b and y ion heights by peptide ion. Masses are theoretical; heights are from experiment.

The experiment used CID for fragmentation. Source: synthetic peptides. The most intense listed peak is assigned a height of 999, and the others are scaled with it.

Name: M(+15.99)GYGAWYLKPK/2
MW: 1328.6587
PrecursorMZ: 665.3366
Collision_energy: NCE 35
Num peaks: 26
205.0641 40 b2
244.1656 607 y2
324.7076 27 y5 2+
368.1275 216 b3
372.2605 391 y3
417.7473 27 y6 2+
425.1489 108 b4
453.2658 95 y7 2+
481.7766 81 y8 2+
485.3446 297 y4
496.1860 122 b5
543.7575 81 b9 2+
563.3082 324 y9 2+
591.8190 216 y10 2+
592.2839 999 b10 2+
648.4079 891 y5
682.2654 149 b6
834.4872 526 y6
845.3287 149 b7
905.5244 189 y7
958.4128 472 b8
962.5458 688 y8
1086.5077 554 b9
1125.6091 122 y9
1182.6306 162 y10
1183.5604 149 b10

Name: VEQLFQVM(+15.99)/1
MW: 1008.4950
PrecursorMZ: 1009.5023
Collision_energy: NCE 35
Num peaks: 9
357.1768 40 b3
393.1802 100 y3
470.2609 50 b4
540.2487 170 y4
617.3293 210 b5
653.3327 90 y5
745.3879 470 b6
781.3913 140 y6
844.4564 999 b7

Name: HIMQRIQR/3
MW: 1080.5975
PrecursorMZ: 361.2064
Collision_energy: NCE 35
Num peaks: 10
175.1190 40 y1
251.1503 140 b2
286.6850 20 y4 2+
303.1775 60 y2
333.6789 90 b5 2+
350.7143 20 y5 2+
382.1907 10 b3
416.2616 999 y3
454.2502 30 b7 2+
472.7766 889 y7 2+

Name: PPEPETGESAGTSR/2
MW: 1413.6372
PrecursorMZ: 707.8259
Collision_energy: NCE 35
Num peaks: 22
262.1510 10 y2
324.1554 220 b3
420.2201 60 y4
421.2082 20 b4
491.2572 60 y5
546.2518 430 y11 2+
550.2507 80 b5
578.2892 220 y6
610.7731 10 y12 2+
651.2985 20 b6
659.2995 240 y13 2+
764.3533 170 y8
837.3625 90 b8
865.4010 240 y9
924.3945 10 b9
994.4436 40 y10
995.4316 30 b10
1052.4531 10 b11
1091.4963 999 y11
1153.5007 10 b12
1220.5389 100 y12
1317.5917 80 y13

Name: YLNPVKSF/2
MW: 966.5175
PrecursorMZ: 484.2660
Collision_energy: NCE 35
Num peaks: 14
166.0863 30 y1
253.1183 70 y2
277.1547 420 b2
289.1708 20 y5 2+
346.1923 170 y6 2+
381.2133 50 y3
391.1976 400 b3
402.7343 20 y7 2+
577.3344 719 y5
587.3188 50 b5
691.3774 999 y6
715.4138 60 b6
802.4457 40 b7
804.4614 20 y7

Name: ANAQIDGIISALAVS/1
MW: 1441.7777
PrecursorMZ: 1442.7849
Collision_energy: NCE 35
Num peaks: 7
783.3995 30 b8
896.4836 50 b9
983.5156 30 b10
1054.5527 80 b11
1167.6368 200 b12
1238.6740 290 b13
1337.7423 999 b14

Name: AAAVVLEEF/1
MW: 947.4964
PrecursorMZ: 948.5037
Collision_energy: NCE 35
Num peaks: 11
313.1870 20 b4
412.2554 90 b5
424.1714 20 y3
525.3395 130 b6
537.2555 30 y4
636.3239 120 y5
654.3821 400 b7
735.3923 30 y6
783.4247 999 b8
806.4294 20 y7
877.4666 20 y8